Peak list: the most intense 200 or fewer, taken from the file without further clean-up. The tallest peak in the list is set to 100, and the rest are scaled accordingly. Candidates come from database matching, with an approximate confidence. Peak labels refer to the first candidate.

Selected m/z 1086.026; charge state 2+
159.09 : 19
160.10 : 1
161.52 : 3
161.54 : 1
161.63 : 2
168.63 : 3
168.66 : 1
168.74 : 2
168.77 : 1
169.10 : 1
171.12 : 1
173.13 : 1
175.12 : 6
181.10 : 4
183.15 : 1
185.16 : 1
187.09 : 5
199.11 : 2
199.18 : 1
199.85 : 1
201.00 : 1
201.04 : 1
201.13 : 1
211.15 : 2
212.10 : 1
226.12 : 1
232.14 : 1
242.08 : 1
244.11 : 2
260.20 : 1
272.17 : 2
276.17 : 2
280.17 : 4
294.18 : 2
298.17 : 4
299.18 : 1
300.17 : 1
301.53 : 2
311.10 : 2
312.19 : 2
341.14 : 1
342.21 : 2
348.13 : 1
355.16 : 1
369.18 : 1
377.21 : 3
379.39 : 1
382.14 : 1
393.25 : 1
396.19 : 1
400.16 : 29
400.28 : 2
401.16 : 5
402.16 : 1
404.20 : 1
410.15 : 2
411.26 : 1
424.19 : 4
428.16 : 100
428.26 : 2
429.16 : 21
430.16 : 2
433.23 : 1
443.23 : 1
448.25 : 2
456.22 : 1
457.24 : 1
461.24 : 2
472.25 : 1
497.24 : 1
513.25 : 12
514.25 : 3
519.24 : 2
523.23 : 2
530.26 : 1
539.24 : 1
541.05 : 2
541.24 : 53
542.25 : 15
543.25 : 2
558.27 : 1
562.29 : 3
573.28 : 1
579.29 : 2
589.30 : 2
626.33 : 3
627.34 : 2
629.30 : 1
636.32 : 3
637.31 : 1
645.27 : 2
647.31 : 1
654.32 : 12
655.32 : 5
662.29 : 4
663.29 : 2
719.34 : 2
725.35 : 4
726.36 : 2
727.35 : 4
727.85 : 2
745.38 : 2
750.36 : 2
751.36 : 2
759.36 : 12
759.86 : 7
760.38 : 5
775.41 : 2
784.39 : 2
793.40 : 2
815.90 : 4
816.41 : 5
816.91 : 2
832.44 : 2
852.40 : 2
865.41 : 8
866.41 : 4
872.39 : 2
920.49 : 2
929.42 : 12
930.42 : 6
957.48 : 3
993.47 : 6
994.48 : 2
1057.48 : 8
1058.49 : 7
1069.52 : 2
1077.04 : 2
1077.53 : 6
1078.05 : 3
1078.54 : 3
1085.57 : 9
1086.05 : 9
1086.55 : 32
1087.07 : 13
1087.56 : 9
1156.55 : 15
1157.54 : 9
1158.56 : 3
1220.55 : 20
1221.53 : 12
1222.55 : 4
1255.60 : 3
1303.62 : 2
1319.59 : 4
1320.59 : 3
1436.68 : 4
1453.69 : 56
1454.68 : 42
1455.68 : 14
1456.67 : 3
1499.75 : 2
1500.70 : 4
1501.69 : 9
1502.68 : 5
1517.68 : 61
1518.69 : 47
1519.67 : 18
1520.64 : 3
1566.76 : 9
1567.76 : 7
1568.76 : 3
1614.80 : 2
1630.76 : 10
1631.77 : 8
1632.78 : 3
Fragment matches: y1+ at 175.12 | y2+ at 276.17 | y3+ at 377.21 | y4+ at 448.25 | y5+ at 562.29 | y6+ at 725.35 | y7+ at 872.39 | y8+ at 929.42 | y9+ at 1057.48 | y10+ at 1220.55 | y11+ at 1319.59 | y13+ at 1517.68 | y13++ at 759.36 | y14++ at 815.90 | b3+ at 242.08 | b4+ at 428.16 | b5+ at 541.24 | b6+ at 654.32 | y8-CH4SO+ at 865.41 | y9-CH4SO+ at 993.47 | y11-CH4SO+ at 1255.60 | y13-NH3+ at 1500.70 | y13-CH4SO++ at 727.35 | y13-H2O++ at 750.36 | b4-H2O+ at 410.15 | b5-H2O+ at 523.23 | b6-H2O+ at 636.32 | b6-NH3+ at 637.31 | a4+ at 400.16 | a5+ at 513.25 | a6+ at 626.33 | internal PT-H2O at 181.10 | internal LP-CO at 183.15 | internal PT at 199.11 | internal LP at 211.15 | internal GW at 244.11 | internal PTV-H2O at 280.17 | internal LPT-H2O at 294.18 | internal PTV at 298.17 | internal LPT at 312.19 | internal LPTV at 411.26 | internal PTVY at 461.24 | internal PTVYQ at 589.30 | imm(W) at 159.09 | imm(W) isotope at 160.10 | internal PTV isotope at 299.18 | a4+ isotope at 401.16 | a4+ 2nd isotope at 402.16 | b4+ isotope at 429.16 | a5+ isotope at 514.25 | b5+ isotope at 542.25 | b5+ 2nd isotope at 543.25 | b6+ isotope at 655.32 | y13-CH4SO++ isotope at 727.85 | y13++ isotope at 759.86 | y8-CH4SO+ isotope at 866.41 | y9-CH4SO+ isotope at 994.48 | y11+ isotope at 1320.59 | y13+ isotope at 1518.69
Call: SN[Ammonia-loss]GWILPTVYQGM[Oxidation]YNATTR
Posterior probability: 0.70
Could also be: none
Observed mass: 2170.037 Da

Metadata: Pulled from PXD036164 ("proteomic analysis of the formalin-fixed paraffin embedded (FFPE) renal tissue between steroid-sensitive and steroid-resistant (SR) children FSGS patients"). Sample from Homo sapiens. Pediatric focal segmental glomerulosclerosis patients were compared by steroid response to find proteins and pathways linked to steroid resistance. Formalin-fixed paraffin-embedded renal biopsies from steroid-sensitive and steroid-resistant patients were profiled by label-free LC-MS/MS proteomics. Sample details: material: kidney biopsy, formalin-fixed paraffin-embedded; clinical group: focal segmental glomerulosclerosis (children). The proteins underwent trypsin digestion. Instrument: Q Exactive HF, HCD.